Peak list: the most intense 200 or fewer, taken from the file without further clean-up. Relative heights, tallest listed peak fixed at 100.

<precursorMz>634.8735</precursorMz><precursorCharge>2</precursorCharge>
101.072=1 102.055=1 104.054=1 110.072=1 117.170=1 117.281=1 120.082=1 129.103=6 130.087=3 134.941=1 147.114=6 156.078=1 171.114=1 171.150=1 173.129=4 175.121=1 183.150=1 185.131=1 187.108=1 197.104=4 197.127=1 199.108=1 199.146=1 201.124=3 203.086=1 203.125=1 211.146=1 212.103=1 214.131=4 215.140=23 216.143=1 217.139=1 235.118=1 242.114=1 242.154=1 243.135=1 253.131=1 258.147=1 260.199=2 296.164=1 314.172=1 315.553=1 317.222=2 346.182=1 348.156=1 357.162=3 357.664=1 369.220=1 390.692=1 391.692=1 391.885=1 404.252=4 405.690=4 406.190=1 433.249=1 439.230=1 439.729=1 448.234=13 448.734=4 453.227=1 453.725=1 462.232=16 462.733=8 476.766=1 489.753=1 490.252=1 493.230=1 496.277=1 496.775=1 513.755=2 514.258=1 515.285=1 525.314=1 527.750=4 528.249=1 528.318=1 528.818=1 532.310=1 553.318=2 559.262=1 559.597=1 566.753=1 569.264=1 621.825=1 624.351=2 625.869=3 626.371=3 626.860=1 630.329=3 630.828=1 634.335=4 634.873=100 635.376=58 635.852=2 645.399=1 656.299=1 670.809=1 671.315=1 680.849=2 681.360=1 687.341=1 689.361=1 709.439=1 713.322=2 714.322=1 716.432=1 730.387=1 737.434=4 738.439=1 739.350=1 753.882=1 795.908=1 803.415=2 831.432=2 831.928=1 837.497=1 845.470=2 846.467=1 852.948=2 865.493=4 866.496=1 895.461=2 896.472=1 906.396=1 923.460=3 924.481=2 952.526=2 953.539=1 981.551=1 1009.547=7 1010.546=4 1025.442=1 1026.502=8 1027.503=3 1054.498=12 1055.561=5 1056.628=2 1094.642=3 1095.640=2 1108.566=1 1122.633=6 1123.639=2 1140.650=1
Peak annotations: y1 147.114 | y2 260.199 | y3 317.222 | y4 404.252 | y5 532.310 | y6 645.399 | y7 716.432 | y8 845.470 | y10(2+) 528.318 | b2 214.131 | b5 553.318 | b6 624.351 | b7 737.434 | b7(2+) 369.220 | b8 865.493 | b8(2+) 433.249 | b9 952.526 | b9(2+) 476.766 | b10 1009.547 | b11 1122.633 | y1-18 129.103 | y1-17 130.087 | y5-17 515.285 | b2-17 197.104 | b10-18(2+) 496.277 | a5 525.314 | a7 709.439 | a8 837.497 | a10 981.551 | a11 1094.642 | p-18(2+) 625.869 | p(2+) 634.873 | internal-SGL 258.147 | internal-IEA-18 296.164 | internal-IEA 314.172 | Imm-Q 101.072 | Imm-E 102.055 | b10-18(2+) iso1 496.775 | y10(2+) iso1 528.818 | p-18(2+) iso1 626.371 | p(2+) iso1 635.376 | b7 iso1 738.439 | y8 iso1 846.467 | b8 iso1 866.496 | b10 iso1 1010.546 | a11 iso1 1095.640 | b11 iso1 1123.639
Hits:
1. GRPIEAIQSGLK - very high
Intensity explained: 57%
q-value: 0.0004
Protein match: CoA-substrate-specific enzyme activase, putative (SAMN02745219_03170, A0A1M6LK93)
Location: 35-46
Precursor neutral mass: 1267.732 Da

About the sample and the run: Organism: Desulfofundulus sp. TPOSR. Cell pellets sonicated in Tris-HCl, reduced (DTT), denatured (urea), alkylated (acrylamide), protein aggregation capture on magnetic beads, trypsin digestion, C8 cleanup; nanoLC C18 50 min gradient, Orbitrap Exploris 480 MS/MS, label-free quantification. The digesting enzyme was trypsin. The mass spectrometer used was Orbitrap Exploris 480, with HCD as the fragmentation method.